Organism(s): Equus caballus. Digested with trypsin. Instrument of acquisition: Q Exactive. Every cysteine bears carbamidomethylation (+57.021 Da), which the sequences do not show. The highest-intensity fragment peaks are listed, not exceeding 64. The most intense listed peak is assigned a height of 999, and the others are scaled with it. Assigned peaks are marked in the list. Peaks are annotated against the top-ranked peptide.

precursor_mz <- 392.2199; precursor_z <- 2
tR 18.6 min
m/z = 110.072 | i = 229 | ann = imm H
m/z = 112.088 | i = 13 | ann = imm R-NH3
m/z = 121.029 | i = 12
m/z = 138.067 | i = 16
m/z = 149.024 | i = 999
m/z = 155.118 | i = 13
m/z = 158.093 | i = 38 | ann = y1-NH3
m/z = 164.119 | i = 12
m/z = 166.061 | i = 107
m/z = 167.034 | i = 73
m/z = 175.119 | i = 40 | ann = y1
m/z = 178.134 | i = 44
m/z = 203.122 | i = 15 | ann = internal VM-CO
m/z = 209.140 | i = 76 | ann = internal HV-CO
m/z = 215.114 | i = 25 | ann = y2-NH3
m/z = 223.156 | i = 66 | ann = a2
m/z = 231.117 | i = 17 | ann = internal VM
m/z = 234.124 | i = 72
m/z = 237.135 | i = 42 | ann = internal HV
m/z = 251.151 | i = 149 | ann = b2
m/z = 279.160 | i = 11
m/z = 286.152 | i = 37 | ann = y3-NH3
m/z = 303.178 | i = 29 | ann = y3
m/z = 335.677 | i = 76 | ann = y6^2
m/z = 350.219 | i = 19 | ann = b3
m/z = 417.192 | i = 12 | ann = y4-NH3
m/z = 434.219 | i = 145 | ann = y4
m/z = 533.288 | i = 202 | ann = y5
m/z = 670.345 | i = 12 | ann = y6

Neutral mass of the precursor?
782.425 Da, i.e. (m/z − 1.00728) × 2.

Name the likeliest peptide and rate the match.
LHVMAGR
Conf.: 99%

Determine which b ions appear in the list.
b2 and b3.

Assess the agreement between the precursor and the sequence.
Referenced to the computed m/z of 392.2183, the error is +4.0 ppm.

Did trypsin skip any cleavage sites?
No site was missed.